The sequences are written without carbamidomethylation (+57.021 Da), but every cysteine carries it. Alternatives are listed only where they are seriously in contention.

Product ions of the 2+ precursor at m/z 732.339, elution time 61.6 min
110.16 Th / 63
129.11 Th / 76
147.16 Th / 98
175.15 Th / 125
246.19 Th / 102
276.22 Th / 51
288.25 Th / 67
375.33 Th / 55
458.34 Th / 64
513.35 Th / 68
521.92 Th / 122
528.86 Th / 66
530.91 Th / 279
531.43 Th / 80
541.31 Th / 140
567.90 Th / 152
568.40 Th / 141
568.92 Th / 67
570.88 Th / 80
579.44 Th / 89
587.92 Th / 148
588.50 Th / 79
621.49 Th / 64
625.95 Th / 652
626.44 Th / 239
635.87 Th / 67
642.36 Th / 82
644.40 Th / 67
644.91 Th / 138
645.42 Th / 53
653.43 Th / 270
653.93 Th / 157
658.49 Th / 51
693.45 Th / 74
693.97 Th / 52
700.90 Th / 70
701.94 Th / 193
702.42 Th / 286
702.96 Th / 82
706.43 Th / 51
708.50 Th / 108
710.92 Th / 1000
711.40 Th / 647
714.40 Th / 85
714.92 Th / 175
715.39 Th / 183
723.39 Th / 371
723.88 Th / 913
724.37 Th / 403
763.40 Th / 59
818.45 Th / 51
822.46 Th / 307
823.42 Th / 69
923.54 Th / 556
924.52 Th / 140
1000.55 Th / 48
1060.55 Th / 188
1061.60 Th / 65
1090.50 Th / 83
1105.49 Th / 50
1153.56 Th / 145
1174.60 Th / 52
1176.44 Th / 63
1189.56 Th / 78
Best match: [Carbamyl]-DMNHTNSYGIIR (65%)
Interpreted peaks: 923.54 -> y8 | 723.39 -> p-H2O++ | 822.46 -> y7 | 530.91 -> y9++ | 653.43 -> y11++ | 1060.55 -> y9 | 587.92 -> y10++ | 541.31 -> b4 | 924.52 -> y8 isotope | 175.15 -> y1 | 521.92 -> y9-H2O++ | 708.50 -> y6 | 642.36 -> b5 | 823.42 -> y7 isotope | 513.35 -> a4 | 644.40 -> y11-H2O++ | 288.25 -> y2 | 1061.60 -> y9 isotope | 621.49 -> y5 | 458.34 -> y4 | 1176.44 -> b10 | 110.16 -> Imm-H | 1174.60 -> y10

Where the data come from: Species: Homo sapiens. Proteins were subjected to digestion with trypsin. Run on Orbitrap Fusion Lumos, fragmented with HCD. Expect fragment mass errors of up to 0.5 m/z.